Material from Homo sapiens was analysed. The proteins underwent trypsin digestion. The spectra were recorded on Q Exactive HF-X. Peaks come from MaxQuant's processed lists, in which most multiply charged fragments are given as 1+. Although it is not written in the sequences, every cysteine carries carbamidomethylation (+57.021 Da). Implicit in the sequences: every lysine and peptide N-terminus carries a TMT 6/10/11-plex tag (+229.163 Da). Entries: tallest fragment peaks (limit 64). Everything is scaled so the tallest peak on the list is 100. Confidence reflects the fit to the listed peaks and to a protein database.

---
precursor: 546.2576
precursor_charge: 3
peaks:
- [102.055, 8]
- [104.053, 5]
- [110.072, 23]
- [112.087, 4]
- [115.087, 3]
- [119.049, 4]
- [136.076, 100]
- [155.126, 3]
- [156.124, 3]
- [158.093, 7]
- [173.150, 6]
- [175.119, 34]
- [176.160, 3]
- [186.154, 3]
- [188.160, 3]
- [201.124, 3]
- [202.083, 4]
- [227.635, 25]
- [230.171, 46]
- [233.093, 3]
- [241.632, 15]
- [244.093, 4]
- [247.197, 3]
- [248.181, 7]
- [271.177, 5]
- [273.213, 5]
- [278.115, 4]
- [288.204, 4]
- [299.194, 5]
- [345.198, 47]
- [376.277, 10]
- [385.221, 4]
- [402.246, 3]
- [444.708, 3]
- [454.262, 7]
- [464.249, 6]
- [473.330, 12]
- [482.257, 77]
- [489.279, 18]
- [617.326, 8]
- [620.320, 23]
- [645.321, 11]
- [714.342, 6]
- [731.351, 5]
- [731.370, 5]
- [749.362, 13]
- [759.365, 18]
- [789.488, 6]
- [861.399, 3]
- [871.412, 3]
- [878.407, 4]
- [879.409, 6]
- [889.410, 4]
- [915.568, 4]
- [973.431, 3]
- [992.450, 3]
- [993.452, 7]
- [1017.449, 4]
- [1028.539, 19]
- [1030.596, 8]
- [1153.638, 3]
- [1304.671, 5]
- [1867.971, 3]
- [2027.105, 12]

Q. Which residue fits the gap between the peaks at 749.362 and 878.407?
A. A difference of 129.045 is observed; it matches glutamate (E), residue mass 129.043.

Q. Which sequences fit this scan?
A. N[+0.9840]HYNEEMSNLR
Confidence: 99%

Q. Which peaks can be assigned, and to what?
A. 136.076 -> imm(Y) | 482.257 -> b2 | 345.198 -> b1 | 230.171 -> whole tag | 175.119 -> y1 | 620.320 -> y5 | 110.072 -> imm(H) | 759.365 -> b4 | 489.279 -> y4 | 241.632 -> b2 2+ | 749.362 -> y6 | 645.321 -> b3 | 617.326 -> a3 | 102.055 -> imm(E) | 158.093 -> y1-NH3 | 454.262 -> a2 | 464.249 -> b2-H2O | 731.370 -> a4 | 731.351 -> y6-H2O | 104.053 -> imm(M) | 271.177 -> y2-NH3 | 1017.449 -> b6 | 288.204 -> y2 | 112.087 -> imm(R-NH3) | 878.407 -> y7 | 278.115 -> internal-YN | 202.083 -> internal-SN | 385.221 -> y3-NH3 | 244.093 -> internal-NE | 444.708 -> b5 2+ | 992.450 -> y8 | 402.246 -> y3

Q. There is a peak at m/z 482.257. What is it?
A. The signal at m/z 482.257 corresponds to b2, namely the first 2 residues (NH), charge 1+.

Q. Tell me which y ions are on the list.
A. y1, y2, y3, y4, y5, y6, y7 and y8.

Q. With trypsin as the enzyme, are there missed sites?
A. Zero missed sites.